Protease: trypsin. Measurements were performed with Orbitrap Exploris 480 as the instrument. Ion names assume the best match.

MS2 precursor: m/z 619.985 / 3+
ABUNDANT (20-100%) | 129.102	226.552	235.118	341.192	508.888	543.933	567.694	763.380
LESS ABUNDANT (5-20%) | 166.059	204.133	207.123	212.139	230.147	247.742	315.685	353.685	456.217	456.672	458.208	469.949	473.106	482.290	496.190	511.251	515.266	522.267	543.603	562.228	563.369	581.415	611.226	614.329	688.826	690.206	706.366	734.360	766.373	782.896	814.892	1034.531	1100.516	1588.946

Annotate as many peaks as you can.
{"y_1-H2O": 129.102, "y_2": 204.133, "b_2-H2O": 212.139, "b_2": 230.147, "y_3": 341.192, "y_6++": 353.685, "y_4": 456.217, "int. PHM(+15.99)N": 496.190, "y_14+++": 511.251, "y_15+++": 543.603, "y_15+++ 13C": 543.933, "y_13-H2O++": 688.826, "y_6": 706.366, "y_7": 763.380, "y_14++": 766.373, "y_15-CH4SO++": 782.896, "y_15++": 814.892, "y_10": 1034.531}

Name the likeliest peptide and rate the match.
  TKPHM(+15.99)NVGTIGHIDHGK, 0.99